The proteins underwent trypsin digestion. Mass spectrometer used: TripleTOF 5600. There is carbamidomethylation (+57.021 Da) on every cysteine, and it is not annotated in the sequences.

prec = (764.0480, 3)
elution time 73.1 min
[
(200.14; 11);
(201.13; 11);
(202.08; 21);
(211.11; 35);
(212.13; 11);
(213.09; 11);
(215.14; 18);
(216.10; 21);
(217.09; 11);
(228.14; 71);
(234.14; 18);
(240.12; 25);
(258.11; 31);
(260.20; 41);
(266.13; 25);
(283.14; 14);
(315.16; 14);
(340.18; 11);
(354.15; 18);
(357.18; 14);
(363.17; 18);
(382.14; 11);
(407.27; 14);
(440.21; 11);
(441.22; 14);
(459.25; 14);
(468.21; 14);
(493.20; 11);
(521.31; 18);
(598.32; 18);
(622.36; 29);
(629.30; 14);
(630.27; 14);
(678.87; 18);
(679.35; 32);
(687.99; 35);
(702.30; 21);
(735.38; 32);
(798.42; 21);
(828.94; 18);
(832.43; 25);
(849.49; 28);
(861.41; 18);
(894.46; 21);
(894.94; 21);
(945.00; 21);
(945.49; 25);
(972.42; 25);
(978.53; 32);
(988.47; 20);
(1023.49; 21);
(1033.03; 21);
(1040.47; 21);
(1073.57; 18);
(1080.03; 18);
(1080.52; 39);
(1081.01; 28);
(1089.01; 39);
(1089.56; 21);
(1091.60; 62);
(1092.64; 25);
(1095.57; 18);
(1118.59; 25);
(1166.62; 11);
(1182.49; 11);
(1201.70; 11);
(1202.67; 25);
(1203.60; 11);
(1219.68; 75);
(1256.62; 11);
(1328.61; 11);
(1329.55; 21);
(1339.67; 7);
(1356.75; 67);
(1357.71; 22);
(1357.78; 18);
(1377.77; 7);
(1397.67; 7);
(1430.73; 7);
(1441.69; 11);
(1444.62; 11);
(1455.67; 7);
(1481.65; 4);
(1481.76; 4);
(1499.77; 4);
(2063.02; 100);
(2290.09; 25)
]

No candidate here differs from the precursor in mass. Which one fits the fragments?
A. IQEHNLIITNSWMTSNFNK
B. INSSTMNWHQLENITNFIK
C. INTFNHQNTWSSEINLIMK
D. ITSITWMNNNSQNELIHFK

INSSTMNWHQLENITNFIK (B).

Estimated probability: 99%
Assigned peaks: [(260.20, "y2"), (407.27, "y3"), (521.31, "y4"), (622.36, "y5"), (849.49, "y7"), (978.53, "y8"), (1091.60, "y9"), (1219.68, "y10"), (1356.75, "y11"), (678.87, "y11²⁺"), (828.94, "y13²⁺"), (894.46, "y14²⁺"), (988.47, "y16²⁺"), (2063.02, "y17"), (1089.01, "y18²⁺"), (228.14, "b2"), (315.16, "b3"), (1339.67, "y11-NH3"), (1023.49, "y17-NH3²⁺"), (1080.03, "y18-H2O²⁺"), (1080.52, "y18-NH3²⁺"), (211.11, "b2-NH3"), (1182.49, "b10-NH3"), (202.08, "NS internal"), (215.14, "IT internal"), (266.13, "HQ internal"), (357.18, "LEN internal")]